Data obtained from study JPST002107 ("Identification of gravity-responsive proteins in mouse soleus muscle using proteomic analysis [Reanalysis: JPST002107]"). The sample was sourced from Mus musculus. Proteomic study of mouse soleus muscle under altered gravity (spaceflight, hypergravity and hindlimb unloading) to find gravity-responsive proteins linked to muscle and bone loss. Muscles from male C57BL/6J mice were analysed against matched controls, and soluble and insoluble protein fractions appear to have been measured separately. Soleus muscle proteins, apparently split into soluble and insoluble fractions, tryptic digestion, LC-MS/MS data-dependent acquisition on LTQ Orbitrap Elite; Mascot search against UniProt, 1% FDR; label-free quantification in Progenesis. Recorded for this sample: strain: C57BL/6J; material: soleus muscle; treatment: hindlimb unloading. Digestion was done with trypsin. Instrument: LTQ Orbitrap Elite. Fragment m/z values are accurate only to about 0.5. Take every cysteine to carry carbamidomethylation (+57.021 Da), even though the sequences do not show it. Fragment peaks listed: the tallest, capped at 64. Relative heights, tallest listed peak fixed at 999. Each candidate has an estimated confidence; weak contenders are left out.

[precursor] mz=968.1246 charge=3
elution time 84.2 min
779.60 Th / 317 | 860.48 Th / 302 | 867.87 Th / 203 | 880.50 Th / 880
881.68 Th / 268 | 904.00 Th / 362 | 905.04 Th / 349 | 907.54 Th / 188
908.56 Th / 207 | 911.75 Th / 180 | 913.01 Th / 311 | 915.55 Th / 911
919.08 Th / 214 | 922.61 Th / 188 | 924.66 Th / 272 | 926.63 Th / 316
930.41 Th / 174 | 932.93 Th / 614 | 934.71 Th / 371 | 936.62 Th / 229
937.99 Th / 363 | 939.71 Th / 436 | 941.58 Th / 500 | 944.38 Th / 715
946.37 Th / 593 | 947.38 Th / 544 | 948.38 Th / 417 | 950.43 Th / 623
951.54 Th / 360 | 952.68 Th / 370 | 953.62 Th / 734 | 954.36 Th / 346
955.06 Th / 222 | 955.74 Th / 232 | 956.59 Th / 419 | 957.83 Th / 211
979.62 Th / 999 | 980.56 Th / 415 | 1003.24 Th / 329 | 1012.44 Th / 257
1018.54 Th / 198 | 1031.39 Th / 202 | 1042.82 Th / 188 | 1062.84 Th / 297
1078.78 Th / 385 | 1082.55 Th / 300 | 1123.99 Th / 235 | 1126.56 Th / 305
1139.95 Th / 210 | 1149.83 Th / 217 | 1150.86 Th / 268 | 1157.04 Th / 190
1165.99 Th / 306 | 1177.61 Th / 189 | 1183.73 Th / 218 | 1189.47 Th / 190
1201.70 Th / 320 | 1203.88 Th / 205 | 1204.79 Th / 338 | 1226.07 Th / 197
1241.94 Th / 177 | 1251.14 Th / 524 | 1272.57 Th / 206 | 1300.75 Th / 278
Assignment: DSCYLTWKEPLDDGGSVVTNYVVER
Conf.: very likely, 90%
Mods: only the fixed ones
Precursor mass error: +1.0 ppm
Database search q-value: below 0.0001
Source protein: Titin (Ttn, A2ASS6)
Protein positions: 19113-19137
Protein's organism: Mus musculus
Neutral mass: 2901.352 Da
Residues whose order the peaks leave open: D1-Y4, L5-E9, P10-S16, N20-R25
Fragment matches:
979.62,y8
880.50,y7
980.56,y8 13C
1078.78,y9
779.60,y6
913.01,b16^2+
860.48,y16^2+
1062.84,b19^2+
881.68,y7 13C
1183.73,b9
1189.47,y21^2+